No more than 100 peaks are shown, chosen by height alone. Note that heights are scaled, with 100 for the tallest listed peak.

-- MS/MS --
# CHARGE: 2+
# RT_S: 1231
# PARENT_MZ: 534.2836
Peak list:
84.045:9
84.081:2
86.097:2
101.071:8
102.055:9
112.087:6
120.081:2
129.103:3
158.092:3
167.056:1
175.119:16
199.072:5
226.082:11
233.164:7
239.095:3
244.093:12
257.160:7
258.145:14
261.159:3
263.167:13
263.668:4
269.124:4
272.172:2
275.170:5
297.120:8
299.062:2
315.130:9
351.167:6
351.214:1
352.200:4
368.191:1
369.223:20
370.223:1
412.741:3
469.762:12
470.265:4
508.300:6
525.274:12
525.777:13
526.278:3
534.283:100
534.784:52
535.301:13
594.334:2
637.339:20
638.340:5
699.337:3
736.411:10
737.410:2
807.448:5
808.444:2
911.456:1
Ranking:
1. ENAVERPPR | firm
Bond coverage: 7 of 8
Fragment assignments:
84.045  immonium E-H2O
102.055  a1
112.087  immonium R-NH3
158.092  y1-NH3
175.119  y1
226.082  b2-H2O
244.093  b2
263.167  y4²⁺
263.668  y4²⁺ 13C
272.172  y2
297.120  b3-H2O
315.130  b3
351.214  y3-H2O
352.200  y3-NH3
369.223  y3
370.223  y3 13C
412.741  y7²⁺
469.762  y8²⁺
470.265  y8²⁺ 13C
508.300  y4-NH3
525.274  precursor-H2O²⁺
525.777  precursor-H2O²⁺ 13C
526.278  precursor-H2O²⁺ 13C2
534.283  precursor²⁺
534.784  precursor²⁺ 13C
637.339  y5-NH3
638.340  y5-NH3 13C
699.337  b6
736.411  y6-NH3
737.410  y6-NH3 13C
807.448  y7-NH3

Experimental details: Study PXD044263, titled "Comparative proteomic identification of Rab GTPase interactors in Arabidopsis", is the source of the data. The biological material was derived from Arabidopsis thaliana. Sample details: strain: Col-0; material: roots; treatment: naphthyl acetic acid; dose: 5 µM; time: 3 days after treatment (17 days growth); medium: 0.3x Murashige and Skoog, 1% sucrose, liquid; extract: anti-GFP co-immunoprecipitation of crosslinked microsomes. Proteolysis: trypsin. Which instrument? Q Exactive.